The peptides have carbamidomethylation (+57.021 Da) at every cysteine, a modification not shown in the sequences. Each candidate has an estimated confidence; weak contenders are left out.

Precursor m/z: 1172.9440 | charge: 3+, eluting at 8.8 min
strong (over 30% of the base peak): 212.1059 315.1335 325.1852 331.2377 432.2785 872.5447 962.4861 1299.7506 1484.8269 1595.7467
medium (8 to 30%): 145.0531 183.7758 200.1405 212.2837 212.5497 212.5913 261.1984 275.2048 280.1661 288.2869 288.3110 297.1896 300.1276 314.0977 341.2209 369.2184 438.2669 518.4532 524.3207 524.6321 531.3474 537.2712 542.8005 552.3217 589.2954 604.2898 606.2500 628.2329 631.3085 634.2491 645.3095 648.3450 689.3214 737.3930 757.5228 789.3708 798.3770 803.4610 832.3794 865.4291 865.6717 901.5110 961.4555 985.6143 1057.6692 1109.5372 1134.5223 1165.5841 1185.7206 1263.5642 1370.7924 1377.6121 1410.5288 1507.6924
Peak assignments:
432.2785  y4
325.1852  int. PNI
1595.7467  b16
962.4861  b9
331.2377  y3
1299.7506  y12
872.5447  y8
1484.8269  y14
1134.5223  b11
1185.7206  y11
531.3474  y5
648.3450  b6
631.3085  b6-NH3
341.2209  int. NIL
689.3214  b14++
1370.7924  y13
798.3770  b16++
757.5228  y7
789.3708  b16-H2O++
1263.5642  b12
1109.5372  b22++
1507.6924  b15-NH3
1377.6121  b14
985.6143  y9
300.1276  int. NAN
Best match: KYGIDATNVGDEGGFAPNILNANEALDLLVTAIK (90%)
Formula: C156H250N40O52
Calculated mass: 3515.8148 Da
Mass error: -1.3 ppm
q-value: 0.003
Protein match: Enolase (ENO, Q8IJN7)
Species: Plasmodium falciparum
Observed mass: 3515.810 Da
Residues the ladder does not order: K1-A6, T7-V9, G10-D11, F15-A16, P17-L20, E24-A25, A32-K34

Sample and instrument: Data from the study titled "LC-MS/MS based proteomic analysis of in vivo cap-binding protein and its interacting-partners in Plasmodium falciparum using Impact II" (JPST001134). The sample under study is from Plasmodium falciparum 3D7. Conditions of this sample: strain: 3D7. Protease used: trypsin. Mass spectrometer used: impact II.